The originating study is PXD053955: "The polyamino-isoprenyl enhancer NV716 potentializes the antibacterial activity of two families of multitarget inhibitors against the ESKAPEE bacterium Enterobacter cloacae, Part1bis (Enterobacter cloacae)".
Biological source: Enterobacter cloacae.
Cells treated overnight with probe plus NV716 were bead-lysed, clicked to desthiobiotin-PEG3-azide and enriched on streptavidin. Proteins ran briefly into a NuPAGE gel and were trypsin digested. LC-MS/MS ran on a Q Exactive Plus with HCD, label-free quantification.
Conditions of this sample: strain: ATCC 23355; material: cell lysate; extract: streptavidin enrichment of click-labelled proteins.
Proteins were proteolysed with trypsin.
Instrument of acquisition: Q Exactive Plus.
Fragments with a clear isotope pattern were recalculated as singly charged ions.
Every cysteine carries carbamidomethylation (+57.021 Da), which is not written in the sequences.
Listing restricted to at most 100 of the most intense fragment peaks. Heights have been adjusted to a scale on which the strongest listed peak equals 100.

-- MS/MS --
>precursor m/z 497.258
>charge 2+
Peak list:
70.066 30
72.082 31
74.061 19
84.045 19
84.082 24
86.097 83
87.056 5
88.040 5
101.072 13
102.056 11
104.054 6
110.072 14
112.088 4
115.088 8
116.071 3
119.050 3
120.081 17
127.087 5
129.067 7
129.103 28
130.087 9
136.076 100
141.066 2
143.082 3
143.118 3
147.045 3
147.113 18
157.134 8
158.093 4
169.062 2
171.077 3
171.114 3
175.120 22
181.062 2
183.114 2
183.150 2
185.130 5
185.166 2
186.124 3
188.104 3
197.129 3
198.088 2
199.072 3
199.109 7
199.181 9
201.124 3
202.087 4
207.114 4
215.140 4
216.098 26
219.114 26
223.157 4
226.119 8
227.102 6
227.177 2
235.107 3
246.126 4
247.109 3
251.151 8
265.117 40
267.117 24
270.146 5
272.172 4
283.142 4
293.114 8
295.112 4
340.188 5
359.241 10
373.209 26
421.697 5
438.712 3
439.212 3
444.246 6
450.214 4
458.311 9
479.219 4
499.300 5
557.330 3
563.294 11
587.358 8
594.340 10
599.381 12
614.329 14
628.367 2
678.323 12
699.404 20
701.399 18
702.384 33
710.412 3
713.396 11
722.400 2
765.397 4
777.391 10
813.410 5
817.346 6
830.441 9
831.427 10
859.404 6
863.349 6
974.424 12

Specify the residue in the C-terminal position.
Lysine, written K.

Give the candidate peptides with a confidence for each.
YMAAIAPEK, probability 99%

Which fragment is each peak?
147.113: y1; 373.209: y3; 444.246: y4; 557.330: y5; 628.367: y6; 699.404: y7; 830.441: y8; 295.112: b2; 129.103: y1-H2O; 130.087: y1-NH3; 267.117: a2; 70.066: Imm-P; 84.045: Imm-E-H2O; 84.082: Imm-K-NH3; 86.097: Imm-L/I; 102.056: Imm-E; 104.054: Imm-M; 136.076: Imm-Y

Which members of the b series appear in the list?
b2.

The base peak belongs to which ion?
m/z 136.076 = Imm-Y; the immonium ion of tyrosine.

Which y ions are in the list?
y1, y3, y4, y5, y6, y7 and y8.

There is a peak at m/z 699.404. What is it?
The ion y7 gives the peak at m/z 699.404; it corresponds to the last 7 residues (AAIAPEK), charge 1+.